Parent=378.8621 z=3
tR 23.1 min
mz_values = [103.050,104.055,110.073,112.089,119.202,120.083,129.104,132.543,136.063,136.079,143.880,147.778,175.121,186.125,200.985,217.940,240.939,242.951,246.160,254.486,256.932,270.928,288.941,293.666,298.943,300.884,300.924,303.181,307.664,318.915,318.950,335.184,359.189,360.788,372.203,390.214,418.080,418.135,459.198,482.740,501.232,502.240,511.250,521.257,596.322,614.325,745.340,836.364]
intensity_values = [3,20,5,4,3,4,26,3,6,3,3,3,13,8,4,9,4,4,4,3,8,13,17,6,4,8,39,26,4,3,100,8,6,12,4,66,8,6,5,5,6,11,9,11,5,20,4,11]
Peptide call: LGKGEEMSGAR (secure, 99%)
Molecular formula: C45H79N15O17S
Share of listed intensity explained: 38%
Bond coverage: 8 of 10
Measured neutral mass: 1133.564 Da
Order not fixed by the main ion series: G4-E6
Annotation:
  104.055 imm(M)
  112.089 imm(R-NH3)
  175.121 y1
  246.160 y2
  303.181 y3
  307.664 b6²⁺
  372.203 y4-H2O
  390.214 y4
  482.740 y9²⁺
  502.240 y10-H2O²⁺
  511.250 y10²⁺
  521.257 y5
  596.322 b6-H2O
  614.325 b6
  836.364 y8

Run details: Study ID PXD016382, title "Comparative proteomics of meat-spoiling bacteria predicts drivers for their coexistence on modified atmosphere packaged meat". The sample: material: bacterial cells; medium: meat simulation medium; time: exponential growth phase. Enzyme used for proteolysis: trypsin. Spectra were recorded on Q Exactive HF-X using HCD fragmentation.